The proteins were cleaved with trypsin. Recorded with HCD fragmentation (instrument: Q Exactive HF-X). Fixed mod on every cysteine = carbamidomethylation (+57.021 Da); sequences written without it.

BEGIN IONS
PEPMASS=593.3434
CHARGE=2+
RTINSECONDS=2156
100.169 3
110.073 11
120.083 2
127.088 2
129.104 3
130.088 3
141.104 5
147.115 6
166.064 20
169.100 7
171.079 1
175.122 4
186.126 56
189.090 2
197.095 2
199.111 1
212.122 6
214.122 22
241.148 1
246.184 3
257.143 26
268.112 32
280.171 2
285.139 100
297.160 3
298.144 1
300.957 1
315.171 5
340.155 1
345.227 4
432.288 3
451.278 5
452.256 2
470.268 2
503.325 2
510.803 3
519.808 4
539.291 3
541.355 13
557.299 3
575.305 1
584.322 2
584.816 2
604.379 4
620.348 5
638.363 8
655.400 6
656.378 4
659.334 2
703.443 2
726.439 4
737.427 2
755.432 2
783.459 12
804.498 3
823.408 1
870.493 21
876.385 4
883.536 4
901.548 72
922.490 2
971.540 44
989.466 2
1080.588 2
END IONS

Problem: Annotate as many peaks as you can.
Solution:
147.115 y1 +K
246.184 y2 +V
432.288 y4 +SV
503.325 y5 +A
604.379 y6 +T
703.443 y7 +V
804.498 y8 +T
901.548 y9 +P
451.278 y9++
519.808 y10++ +H
285.139 b2 +FH
129.104 y1-H2O
130.088 y1-NH3
883.536 y9-H2O
510.803 y10-H2O++
922.490 b9-H2O
257.143 a2
199.111 internal-PT
470.268 internal-PTVTA
557.299 internal-PTVTAS
110.073 H immonium
120.083 F immonium

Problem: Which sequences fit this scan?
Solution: FHPTVTASVVK
Assignment confidence: high
Alternatives: none close

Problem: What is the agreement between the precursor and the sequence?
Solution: The m/z should be 593.3350 in theory, so the error is +14.2 ppm.